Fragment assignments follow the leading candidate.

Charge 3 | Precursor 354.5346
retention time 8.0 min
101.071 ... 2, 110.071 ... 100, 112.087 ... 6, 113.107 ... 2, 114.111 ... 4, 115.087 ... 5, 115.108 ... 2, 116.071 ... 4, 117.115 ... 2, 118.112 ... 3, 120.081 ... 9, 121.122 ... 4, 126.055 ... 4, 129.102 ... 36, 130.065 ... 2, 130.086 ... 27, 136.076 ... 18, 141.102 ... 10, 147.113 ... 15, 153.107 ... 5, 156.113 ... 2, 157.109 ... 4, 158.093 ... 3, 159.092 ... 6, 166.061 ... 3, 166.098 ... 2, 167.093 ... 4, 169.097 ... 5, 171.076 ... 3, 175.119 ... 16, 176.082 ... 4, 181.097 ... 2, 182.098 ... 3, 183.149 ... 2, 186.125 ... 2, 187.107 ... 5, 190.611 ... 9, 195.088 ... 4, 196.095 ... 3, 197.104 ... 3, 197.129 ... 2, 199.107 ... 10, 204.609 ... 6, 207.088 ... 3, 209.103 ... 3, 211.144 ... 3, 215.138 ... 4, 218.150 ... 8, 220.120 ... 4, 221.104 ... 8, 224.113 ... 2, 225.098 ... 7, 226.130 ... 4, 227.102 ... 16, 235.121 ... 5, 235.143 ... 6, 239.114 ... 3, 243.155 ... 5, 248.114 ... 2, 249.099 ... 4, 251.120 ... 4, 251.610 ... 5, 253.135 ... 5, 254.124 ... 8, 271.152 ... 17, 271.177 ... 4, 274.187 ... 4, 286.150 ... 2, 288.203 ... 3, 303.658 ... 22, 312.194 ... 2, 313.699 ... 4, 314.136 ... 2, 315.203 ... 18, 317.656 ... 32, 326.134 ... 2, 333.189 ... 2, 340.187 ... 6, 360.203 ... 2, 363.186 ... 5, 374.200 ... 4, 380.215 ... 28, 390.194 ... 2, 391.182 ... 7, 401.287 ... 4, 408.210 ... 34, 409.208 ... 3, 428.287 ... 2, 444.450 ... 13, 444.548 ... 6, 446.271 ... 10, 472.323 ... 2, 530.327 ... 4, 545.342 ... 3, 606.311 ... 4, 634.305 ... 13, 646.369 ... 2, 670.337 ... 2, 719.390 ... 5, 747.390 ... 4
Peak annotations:
- imm(H), 110.07
- y1-H2O, 129.10
- b3, 408.21
- b5++, 317.66
- a3, 380.22
- y1-NH3, 130.09
- y3, 315.20
- b2, 271.15
- internal-PE, 227.10
- y1, 147.11
- b5, 634.31
- internal-PA-CO, 141.10
- internal-PE-CO, 199.11
- y2, 218.15
- b2-NH3, 254.12
- b3-NH3, 391.18
- internal-PEL, 340.19
- imm(R-NH3), 112.09
- b3++, 204.61
- internal-HP, 235.12
- internal-PA, 169.10
- a2, 243.16
- a6, 719.39
- b4++, 253.14
- a5, 606.31
- b6++, 374.20
- b6, 747.39
- internal-LP, 211.14
- b3-NH3++, 196.10
- y4, 428.29
- internal-LP-CO, 183.15
Best hit: RNHPELPAK (very strong, 99%)
Modified residues: none; Formula: C46H76N16O13; Mass error: +3.9 ppm; Backbone bonds with an ion: 7 of 8; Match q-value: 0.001; Neutral mass: 1060.582 Da; Cleavage: one end was not made by the enzyme

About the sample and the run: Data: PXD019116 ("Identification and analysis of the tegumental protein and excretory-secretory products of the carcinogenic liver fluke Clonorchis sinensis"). Species in the dataset: Rattus norvegicus and Clonorchis sinensis. Sample details: time: adult stage. Protein cleavage by trypsin. What were the spectra measured on? LTQ Orbitrap Elite.